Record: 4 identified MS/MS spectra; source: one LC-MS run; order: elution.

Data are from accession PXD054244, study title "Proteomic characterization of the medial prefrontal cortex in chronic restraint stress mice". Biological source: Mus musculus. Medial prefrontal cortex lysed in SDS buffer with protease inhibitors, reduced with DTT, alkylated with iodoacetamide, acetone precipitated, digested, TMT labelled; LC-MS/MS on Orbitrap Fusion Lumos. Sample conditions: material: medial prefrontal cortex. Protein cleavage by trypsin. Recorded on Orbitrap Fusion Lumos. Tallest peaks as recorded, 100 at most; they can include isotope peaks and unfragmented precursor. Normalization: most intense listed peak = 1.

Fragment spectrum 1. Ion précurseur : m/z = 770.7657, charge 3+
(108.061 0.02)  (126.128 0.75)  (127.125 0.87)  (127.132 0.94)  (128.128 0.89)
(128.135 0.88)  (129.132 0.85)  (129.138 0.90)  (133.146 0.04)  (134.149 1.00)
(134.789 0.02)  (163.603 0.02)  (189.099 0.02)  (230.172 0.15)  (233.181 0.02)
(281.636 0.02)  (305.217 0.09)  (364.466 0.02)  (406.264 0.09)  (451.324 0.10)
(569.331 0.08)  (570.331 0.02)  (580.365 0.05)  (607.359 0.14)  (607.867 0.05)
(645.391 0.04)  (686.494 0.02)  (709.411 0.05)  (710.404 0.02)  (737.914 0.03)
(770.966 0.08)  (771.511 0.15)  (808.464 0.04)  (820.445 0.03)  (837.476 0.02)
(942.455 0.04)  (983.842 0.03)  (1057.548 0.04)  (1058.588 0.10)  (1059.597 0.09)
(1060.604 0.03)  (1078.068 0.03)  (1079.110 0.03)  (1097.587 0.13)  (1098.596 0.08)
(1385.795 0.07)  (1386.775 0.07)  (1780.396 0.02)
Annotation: 126.13 [reporter]; 127.13 [reporter]; 127.13 [reporter]; 128.13 [reporter]; 128.14 [reporter]; 129.13 [reporter]; 129.14 [reporter]; 133.15 [reporter]; 134.15 [reporter]; 305.22 [tag ion]; 406.26 [b1]; 451.32 [y1]; 569.33 [b2]; 570.33 [b2 iso1]; 580.37 [y2]; 607.36 [b5²⁺]; 645.39 [internal PK[TMTpro]D]; 709.41 [y3]; 820.45 [y4-NH3]; 837.48 [y4]; 1097.59 [y6]; 1098.60 [y6 iso1]
ID: [TMTpro]-TYPK[TMTpro]DPYQEEK[TMTpro] - secure
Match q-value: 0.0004

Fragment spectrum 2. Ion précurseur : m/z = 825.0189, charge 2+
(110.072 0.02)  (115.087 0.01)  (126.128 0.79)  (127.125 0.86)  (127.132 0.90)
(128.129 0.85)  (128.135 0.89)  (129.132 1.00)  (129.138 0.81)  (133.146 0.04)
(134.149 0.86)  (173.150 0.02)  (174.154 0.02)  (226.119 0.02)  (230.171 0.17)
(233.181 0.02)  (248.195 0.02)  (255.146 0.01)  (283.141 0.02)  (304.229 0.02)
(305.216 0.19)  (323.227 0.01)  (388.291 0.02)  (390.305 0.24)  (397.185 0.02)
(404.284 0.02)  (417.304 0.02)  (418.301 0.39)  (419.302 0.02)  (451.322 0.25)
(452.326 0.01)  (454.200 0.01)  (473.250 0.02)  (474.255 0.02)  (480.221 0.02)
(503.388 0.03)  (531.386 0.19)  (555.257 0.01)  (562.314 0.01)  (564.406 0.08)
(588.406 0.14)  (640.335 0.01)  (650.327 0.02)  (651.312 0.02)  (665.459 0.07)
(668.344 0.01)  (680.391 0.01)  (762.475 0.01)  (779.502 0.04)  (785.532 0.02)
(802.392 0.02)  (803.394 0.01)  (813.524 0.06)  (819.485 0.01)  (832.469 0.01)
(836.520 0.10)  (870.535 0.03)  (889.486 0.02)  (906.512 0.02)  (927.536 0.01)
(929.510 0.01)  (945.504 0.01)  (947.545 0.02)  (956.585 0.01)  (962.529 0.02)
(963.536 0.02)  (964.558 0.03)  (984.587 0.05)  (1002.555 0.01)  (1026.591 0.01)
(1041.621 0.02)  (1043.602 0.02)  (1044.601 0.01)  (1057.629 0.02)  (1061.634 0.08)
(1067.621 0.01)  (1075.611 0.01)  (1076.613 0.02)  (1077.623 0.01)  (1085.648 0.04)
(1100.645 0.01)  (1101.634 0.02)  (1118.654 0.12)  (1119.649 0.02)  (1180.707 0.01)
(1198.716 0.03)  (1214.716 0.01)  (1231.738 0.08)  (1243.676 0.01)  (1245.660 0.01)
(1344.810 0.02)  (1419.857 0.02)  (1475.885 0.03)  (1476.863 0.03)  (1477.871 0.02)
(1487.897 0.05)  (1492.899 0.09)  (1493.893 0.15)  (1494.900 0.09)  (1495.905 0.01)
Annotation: 126.13 [reporter]; 127.13 [reporter]; 127.13 [reporter]; 128.13 [reporter]; 128.14 [reporter]; 129.13 [reporter]; 129.14 [reporter]; 133.15 [reporter]; 134.15 [reporter]; 226.12 [internal PQ]; 283.14 [internal GPQ]; 305.22 [tag ion]; 390.31 [a1]; 397.19 [internal PQGN]; 418.30 [b1]; 419.30 [b1 iso1]; 451.32 [y1]; 452.33 [y1 iso1]; 503.39 [a2]; 531.39 [b2]; 564.41 [y2]; 588.41 [b3]; 665.46 [y3]; 762.48 [y4-NH3]; 779.50 [y4]; 813.52 [b5]; 819.49 [y5-NH3]; 836.52 [y5]; 870.54 [b6]; 947.55 [y6-NH3]; 956.59 [a7]; 984.59 [b7]; 1061.63 [y7]; 1067.62 [b8-H2O]; 1100.65 [y8-H2O]; 1101.63 [y8-NH3]; 1118.65 [y8]; 1119.65 [y8 iso1]; 1180.71 [b9-H2O]; 1198.72 [b9]; 1214.72 [y9-NH3]; 1231.74 [y9]
ID: [TMTpro]-ILGPQGNTIK[TMTpro] - secure
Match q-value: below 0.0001

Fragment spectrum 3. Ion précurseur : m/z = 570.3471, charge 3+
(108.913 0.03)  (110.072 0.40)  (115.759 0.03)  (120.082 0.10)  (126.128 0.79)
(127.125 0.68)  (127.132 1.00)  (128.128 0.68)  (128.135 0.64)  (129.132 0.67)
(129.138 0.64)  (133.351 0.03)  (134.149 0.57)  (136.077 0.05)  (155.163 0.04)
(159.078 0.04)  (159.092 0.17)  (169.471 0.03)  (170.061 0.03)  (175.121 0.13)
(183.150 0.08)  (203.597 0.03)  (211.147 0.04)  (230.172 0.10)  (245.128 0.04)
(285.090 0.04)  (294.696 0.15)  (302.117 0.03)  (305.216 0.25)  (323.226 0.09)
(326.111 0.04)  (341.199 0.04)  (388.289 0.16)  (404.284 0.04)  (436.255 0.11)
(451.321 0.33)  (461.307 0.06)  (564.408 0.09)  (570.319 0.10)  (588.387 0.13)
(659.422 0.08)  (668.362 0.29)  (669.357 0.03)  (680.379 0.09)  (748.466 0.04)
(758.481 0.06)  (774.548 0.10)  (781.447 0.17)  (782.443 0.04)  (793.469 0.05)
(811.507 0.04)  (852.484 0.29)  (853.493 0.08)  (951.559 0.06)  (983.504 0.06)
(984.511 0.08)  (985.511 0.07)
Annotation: 110.07 [imm H]; 120.08 [imm F]; 126.13 [reporter]; 127.13 [reporter]; 127.13 [reporter]; 128.13 [reporter]; 128.14 [reporter]; 129.13 [reporter]; 129.14 [reporter]; 134.15 [reporter]; 294.70 [y2²⁺]; 305.22 [tag ion]; 451.32 [y1]; 588.39 [y2]; 659.42 [y3]; 668.36 [b3]; 758.48 [y4]; 781.45 [b4]; 782.44 [b4 iso1]; 852.48 [b5]; 853.49 [b5 iso1]; 951.56 [b6]
ID: [TMTpro]-FTDLAVVAHK[TMTpro] - secure
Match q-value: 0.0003

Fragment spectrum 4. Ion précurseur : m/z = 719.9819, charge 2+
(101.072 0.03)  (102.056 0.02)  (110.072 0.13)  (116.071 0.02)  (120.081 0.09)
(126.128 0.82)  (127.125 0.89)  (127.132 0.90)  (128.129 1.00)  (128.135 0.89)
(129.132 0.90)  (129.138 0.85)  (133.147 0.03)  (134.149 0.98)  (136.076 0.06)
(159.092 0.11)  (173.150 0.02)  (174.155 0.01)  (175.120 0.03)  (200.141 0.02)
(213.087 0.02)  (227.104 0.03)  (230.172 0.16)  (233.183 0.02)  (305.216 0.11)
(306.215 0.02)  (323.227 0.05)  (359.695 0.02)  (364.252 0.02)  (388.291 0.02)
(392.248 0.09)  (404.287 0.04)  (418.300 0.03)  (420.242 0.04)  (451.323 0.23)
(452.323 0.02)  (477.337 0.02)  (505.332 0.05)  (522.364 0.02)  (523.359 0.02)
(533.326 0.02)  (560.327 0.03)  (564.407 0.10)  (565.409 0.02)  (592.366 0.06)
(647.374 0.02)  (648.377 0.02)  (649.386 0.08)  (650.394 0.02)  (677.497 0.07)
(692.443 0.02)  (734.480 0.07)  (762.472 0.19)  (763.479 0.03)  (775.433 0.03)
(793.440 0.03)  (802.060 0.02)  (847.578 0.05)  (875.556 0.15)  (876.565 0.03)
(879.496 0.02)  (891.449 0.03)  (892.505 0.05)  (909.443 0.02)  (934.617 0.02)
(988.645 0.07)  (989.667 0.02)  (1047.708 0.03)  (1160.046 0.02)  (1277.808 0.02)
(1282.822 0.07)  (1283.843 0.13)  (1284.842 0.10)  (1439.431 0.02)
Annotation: 126.13 [reporter]; 127.13 [reporter]; 127.13 [reporter]; 128.13 [reporter]; 128.14 [reporter]; 129.13 [reporter]; 129.14 [reporter]; 133.15 [reporter]; 134.15 [reporter]; 305.22 [tag ion]; 364.25 [a1]; 392.25 [b1]; 451.32 [y1]; 452.32 [y1 iso1]; 477.34 [a2]; 505.33 [b2]; 564.41 [y2]; 565.41 [y2 iso1]; 592.37 [b3]; 649.39 [b4]; 650.39 [b4 iso1]; 677.50 [y3]; 734.48 [a5]; 762.47 [b5]; 763.48 [b5 iso1]; 875.56 [b6]; 876.57 [b6 iso1]; 988.65 [b7]; 1047.71 [y7]
ID: [TMTpro]-SLSGLILK[TMTpro] - secure
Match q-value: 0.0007